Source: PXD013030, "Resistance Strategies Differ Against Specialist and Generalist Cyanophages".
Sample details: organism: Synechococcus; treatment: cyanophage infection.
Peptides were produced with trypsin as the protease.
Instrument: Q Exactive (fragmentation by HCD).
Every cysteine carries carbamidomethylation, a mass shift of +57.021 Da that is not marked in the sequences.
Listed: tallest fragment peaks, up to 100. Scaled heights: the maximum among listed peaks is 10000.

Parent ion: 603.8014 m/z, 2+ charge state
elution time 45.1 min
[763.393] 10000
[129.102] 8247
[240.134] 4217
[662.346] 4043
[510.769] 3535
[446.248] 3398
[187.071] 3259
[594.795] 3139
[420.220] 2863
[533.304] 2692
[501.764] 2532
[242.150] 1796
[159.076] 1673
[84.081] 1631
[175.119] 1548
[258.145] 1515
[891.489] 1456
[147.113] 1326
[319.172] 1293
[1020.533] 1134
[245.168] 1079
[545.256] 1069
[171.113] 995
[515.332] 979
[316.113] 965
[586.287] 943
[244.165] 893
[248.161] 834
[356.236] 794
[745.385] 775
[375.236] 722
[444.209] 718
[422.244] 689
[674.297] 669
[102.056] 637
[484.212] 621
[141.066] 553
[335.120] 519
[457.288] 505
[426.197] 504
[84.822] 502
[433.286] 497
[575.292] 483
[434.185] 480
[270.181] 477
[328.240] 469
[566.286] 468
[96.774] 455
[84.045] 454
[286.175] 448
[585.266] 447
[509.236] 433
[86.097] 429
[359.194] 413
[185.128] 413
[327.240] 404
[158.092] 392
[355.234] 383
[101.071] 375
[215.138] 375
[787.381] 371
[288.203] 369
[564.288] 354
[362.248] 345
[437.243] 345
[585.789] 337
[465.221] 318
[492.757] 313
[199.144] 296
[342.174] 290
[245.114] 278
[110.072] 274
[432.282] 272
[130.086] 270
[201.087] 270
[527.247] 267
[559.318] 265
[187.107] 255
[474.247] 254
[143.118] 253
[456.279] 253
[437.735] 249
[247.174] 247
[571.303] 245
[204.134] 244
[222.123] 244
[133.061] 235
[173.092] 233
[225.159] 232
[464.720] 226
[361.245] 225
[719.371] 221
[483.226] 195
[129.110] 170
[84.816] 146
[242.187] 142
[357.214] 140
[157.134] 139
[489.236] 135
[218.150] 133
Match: GEEKTEITGSR - firm, 99%
Molecular formula: C48H83N15O21
Theoretical neutral mass: 1205.5888 Da
Error: -0.5 ppm
Explained intensity: 62%
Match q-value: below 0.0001
Neutral mass: 1205.588 Da
Marked peaks: 84.045 -> imm. E-H2O, 84.081 -> imm. K-NH3, 86.097 -> imm. L/I, 102.056 -> imm. E, 158.092 -> y1-NH3, 159.076 -> a2, 175.119 -> y1, 187.071 -> b2, 215.138 -> int. IT, 240.134 -> int. EK-H2O, 258.145 -> int. EK, 316.113 -> b3, 319.172 -> y3, 359.194 -> int. EKT, 420.220 -> y4, 426.197 -> b4-H2O, 437.243 -> y8-H2O++, 437.735 -> y8-NH3++, 444.209 -> b4, 446.248 -> y8++, 464.720 -> b9-NH3++, 501.764 -> y9-H2O++, 510.769 -> y9++, 527.247 -> b5-H2O, 533.304 -> y5, 545.256 -> b5, 566.286 -> y10-H2O++, 575.292 -> y10++, 594.795 -> parent-H2O++, 662.346 -> y6, 674.297 -> b6, 745.385 -> y7-H2O, 763.393 -> y7, 787.381 -> b7, 891.489 -> y8, 1020.533 -> y9